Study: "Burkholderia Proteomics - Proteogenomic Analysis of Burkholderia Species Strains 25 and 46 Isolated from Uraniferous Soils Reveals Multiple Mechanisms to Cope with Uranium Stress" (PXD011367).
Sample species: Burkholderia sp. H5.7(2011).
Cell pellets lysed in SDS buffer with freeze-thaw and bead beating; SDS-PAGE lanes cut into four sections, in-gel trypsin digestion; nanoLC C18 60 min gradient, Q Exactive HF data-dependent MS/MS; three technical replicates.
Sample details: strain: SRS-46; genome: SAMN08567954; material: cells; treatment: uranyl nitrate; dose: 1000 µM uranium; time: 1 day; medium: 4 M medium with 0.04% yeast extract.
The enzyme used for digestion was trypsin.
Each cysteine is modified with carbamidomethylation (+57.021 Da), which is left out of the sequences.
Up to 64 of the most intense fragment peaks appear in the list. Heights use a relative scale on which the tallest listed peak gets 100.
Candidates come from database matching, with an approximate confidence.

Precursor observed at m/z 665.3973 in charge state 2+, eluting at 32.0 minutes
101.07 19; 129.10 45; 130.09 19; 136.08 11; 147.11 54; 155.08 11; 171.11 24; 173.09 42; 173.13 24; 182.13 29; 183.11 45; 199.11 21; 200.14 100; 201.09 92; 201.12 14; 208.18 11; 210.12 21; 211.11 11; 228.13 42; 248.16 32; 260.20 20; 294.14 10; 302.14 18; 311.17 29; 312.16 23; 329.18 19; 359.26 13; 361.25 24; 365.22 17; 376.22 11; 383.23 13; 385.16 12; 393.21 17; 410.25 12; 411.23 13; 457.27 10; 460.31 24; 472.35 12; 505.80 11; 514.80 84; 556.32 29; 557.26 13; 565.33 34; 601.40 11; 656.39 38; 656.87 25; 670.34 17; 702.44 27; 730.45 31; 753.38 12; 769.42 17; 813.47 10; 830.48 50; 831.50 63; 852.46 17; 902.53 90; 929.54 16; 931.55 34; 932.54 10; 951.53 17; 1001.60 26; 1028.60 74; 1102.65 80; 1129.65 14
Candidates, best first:
1) QVTVATGNVVITK, 90%
Mods: none; Calculated mass: 1328.7664 Da; Mass error: +10.3 ppm; From protein: Lipopolysaccharide export system protein LptA (lptA, A0AA88Z4A8); Location: 62-74; Neutral mass: 1328.780 Da; Stretches of unproven order: Q1-V2, G7-V9
Assigned peaks:
y1 147.11
y2 248.16
y3 361.25
y4 460.31
y7 730.45
y8 831.50
y9 902.53
y10 1001.60
y11 1102.65
b2 228.13
b3 329.18
y1-H2O 129.10
y1-NH3 130.09
b2-H2O 210.12
b2-NH3 211.11
b3-H2O 311.17
b3-NH3 312.16
b4-NH3 411.23
b8-H2O 753.38
b9-H2O 852.46
b10-H2O 951.53
a1 101.07
a2 200.14
parent-H2O++ 656.39
internal-AT-H2O 155.08
internal-VA 171.11
internal-AT 173.09
Likely also present: AETPTQTEIVIK (2+, m/z 665.37): b2 201.09, y2 260.20, b3 302.14, y3 359.26, y4 472.35, y5 601.40, y6 702.44, y8 931.55, y9 1028.60, y10 1129.65